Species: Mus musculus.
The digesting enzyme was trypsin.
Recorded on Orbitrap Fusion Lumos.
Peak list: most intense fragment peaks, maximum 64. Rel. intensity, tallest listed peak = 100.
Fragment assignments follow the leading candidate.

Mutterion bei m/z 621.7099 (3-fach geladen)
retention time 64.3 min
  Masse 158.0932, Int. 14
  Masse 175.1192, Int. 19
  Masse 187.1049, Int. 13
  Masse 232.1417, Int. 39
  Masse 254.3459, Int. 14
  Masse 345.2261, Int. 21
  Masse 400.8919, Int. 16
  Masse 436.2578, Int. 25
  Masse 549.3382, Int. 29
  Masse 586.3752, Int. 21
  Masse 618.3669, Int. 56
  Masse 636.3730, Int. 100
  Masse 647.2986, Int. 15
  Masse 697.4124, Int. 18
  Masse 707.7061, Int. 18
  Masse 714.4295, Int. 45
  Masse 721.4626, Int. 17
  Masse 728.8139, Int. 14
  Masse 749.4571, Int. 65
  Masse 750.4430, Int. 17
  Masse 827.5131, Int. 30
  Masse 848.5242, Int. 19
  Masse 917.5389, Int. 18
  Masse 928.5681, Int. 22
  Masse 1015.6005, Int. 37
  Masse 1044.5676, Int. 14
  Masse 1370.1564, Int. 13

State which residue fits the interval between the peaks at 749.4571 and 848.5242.
The residue matching the gap of 99.0671 is valine (V), residue mass 99.0684.

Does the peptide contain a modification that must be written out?
Yes, the peptide bears a TMTpro tag on the N-terminus.

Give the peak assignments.
- 175.1192: y(1) +R
- 232.1417: y(2) +G
- 345.2261: y(3) +I
- 586.3752: y(5) +QL
- 714.4295: y(6) +Q
- 827.5131: y(7) +L
- 928.5681: y(8) +T
- 1015.6005: y(9) +S
- 436.2578: b(1) +(tmtpro)-M
- 549.3382: b(2) +L
- 636.3730: b(3) +S
- 749.4571: b(4) +L
- 848.5242: b(5) +V
- 158.0932: y(1)-NH3
- 697.4124: y(6)-NH3
- 618.3669: b(3)-H2O
- 917.5389: b(6)-H2O
- 721.4626: a(4)

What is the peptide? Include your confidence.
(tmtpro)-MLSLVSTLQQLIGR (99%)

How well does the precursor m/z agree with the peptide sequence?
Calculated m/z 621.7067 implies an error of +5.1 ppm.

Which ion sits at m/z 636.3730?
m/z: 636.3730 | Ion: b(3) | Description: the first 3 residues (MLS), charge 1+

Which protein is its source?
CDK5 regulatory subunit-associated protein 3 (Cdk5rap3, Q99LM2), residues 395 to 408.

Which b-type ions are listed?
b1, b2, b3, b4 and b5.